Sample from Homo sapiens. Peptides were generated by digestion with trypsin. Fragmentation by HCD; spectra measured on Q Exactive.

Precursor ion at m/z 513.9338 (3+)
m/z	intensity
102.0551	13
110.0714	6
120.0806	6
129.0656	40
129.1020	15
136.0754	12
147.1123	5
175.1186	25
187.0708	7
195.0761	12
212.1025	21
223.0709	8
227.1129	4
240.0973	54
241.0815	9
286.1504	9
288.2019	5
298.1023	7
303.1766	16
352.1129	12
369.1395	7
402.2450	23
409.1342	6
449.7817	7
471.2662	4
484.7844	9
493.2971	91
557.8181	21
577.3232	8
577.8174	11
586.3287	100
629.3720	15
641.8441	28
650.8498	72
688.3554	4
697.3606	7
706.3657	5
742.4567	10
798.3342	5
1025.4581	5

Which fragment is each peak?
175.1186 y1 +R
303.1766 y2 +Q
402.2450 y3 +V
629.3720 y5 +NL
742.4567 y6 +L
449.7817 y7++ +R
493.2971 y8++ +S
557.8181 y9++ +E
586.3287 y10++ +G
650.8498 y11++ +E
240.0973 b2 +(-17.03)-QQ
369.1395 b3 +E
798.3342 b7
1025.4581 b9 +LN
286.1504 y2-NH3
484.7844 y8-NH3++
577.3232 y10-H2O++
577.8174 y10-NH3++
641.8441 y11-H2O++
706.3657 y12-NH3++
223.0709 b2-NH3
352.1129 b3-NH3
409.1342 b4-NH3
212.1025 a2
187.0708 EG internal
471.2662 SRLN internal
102.0551 immonium E

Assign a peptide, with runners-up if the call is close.
1. (-17.03)-QQEGESRLNLVQR: 99%

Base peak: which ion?
The identity of the m/z 586.3287 peak is y10++: the last 10 residues (GESRLNLVQR), charge 2+.